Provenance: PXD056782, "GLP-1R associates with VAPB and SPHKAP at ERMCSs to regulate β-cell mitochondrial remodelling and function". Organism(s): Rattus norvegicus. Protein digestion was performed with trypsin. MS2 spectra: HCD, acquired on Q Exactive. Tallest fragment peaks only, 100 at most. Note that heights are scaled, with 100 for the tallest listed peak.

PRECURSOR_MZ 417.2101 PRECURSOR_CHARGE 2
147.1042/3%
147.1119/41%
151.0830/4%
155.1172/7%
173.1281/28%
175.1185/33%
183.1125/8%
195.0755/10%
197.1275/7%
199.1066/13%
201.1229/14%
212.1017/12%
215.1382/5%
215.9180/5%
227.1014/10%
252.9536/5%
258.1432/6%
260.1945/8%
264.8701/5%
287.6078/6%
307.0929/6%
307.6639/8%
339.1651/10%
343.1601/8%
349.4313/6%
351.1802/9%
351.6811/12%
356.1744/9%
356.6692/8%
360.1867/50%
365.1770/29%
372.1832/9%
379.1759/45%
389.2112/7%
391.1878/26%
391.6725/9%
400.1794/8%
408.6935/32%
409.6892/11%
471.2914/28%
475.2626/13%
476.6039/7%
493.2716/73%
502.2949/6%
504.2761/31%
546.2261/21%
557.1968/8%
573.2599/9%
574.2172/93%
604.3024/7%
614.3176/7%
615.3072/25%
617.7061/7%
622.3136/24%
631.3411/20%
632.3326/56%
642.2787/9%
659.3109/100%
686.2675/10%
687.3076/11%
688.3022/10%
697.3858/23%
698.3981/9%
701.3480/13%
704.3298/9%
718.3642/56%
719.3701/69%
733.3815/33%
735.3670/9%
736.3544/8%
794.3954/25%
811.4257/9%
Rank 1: NPEPNIK with a sodium ion in place of a proton (+21.982 Da); the site is not settled (confidence 0.90)
Protein's organism: Rattus norvegicus
Neutral mass: 832.406 Da
Peak annotations:
y1: 147.1119
b2-NH3: 195.0755
b2: 212.1017
y2: 260.1945
y6-H2O++: 351.1802
y6-NH3++: 351.6811
y6++: 360.1867
parent-NH3++: 408.6935
y4: 471.2914
a5: 546.2261
b5-NH3: 557.1968
internal-PE(na)PNI: 573.2599
b5: 574.2172
y5-H2O: 604.3024
y5: 622.3136
a6: 659.3109
b6: 687.3076
y6-H2O: 701.3480
y6: 719.3701